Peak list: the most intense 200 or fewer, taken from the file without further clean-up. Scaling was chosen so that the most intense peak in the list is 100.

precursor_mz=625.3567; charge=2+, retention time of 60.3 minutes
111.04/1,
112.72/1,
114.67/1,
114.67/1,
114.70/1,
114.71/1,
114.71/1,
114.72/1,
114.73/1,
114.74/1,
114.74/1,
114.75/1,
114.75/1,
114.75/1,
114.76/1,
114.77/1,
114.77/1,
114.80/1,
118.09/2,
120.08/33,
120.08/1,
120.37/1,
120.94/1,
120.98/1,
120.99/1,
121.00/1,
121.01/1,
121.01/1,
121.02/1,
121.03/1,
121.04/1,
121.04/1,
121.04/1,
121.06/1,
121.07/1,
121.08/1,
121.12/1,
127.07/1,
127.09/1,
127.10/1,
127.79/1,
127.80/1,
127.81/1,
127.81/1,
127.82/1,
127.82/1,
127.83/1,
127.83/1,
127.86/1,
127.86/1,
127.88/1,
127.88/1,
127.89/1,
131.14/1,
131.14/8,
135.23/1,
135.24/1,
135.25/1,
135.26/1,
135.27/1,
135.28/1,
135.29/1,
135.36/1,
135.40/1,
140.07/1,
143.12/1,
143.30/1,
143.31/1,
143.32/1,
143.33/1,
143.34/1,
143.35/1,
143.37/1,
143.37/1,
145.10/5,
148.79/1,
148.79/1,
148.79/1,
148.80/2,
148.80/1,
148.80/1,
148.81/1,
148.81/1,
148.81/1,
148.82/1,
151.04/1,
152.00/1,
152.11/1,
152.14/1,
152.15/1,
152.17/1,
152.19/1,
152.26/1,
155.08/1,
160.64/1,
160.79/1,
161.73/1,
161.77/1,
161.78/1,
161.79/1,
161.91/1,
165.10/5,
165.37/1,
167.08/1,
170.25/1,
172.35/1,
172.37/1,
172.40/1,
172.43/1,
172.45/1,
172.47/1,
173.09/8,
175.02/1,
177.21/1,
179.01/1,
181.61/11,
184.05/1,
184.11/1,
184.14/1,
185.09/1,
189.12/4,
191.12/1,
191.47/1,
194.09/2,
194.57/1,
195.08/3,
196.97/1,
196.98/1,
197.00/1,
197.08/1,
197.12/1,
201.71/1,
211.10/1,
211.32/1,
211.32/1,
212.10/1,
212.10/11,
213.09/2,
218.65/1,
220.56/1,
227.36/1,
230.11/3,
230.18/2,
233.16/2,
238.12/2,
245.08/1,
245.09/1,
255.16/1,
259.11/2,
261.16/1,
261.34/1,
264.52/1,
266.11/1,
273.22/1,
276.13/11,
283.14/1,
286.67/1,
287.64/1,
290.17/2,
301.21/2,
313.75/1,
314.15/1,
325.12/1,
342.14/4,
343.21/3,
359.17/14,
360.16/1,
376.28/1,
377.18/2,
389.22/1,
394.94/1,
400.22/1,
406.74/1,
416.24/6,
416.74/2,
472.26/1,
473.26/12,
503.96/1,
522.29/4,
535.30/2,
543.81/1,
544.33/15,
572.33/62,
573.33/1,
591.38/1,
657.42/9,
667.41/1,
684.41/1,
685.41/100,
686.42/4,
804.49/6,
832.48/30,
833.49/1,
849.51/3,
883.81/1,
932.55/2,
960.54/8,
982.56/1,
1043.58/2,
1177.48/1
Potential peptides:
* (+229.16)-ADGVIFQTAV (prob. 0.99)
Formula: C54[13C]4H93N12[15N]O17; Matched intensity: 68%; Protein match: Aconitate hydratase B (acnB, P36683); Position in protein: 856-865; Organism: Escherichia coli; Residues the ladder does not order: none
Assignments:
  685.41 b5
  572.33 b4
  120.08 imm F
  832.48 b6
  544.33 a4
  473.26 b3
  276.13 FQ internal
  212.10 QT-H2O internal
  657.42 a5
  960.54 b7
  173.09 TA internal
  131.14 reporter
  416.24 b2
  804.49 a6
  145.10 TA-CO internal
  686.42 b5 isotope
  189.12 y2
  230.11 QT internal
  301.21 b1
  233.16 IF-CO internal
  118.09 y1
  1043.58 b8-H2O
  932.55 a7
  290.17 y3
  573.33 b4 isotope
  155.08 TA-H2O internal
  400.22 y4-H2O
  833.49 b6 isotope
  389.22 IFQ internal
  667.41 b5-H2O
  261.16 IF internal
  131.14 reporter
  273.22 a1

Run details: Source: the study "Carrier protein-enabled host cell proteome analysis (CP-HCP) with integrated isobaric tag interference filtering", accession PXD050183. The material is from Escherichia coli. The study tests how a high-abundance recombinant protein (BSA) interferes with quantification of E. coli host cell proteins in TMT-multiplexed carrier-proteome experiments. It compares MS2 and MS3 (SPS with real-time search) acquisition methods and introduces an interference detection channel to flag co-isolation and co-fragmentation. Sample details: strain: DH5-alpha; material: cell lysate digest; medium: LB broth. Digestion: trypsin. Which instrument and fragmentation? Orbitrap Fusion and HCD.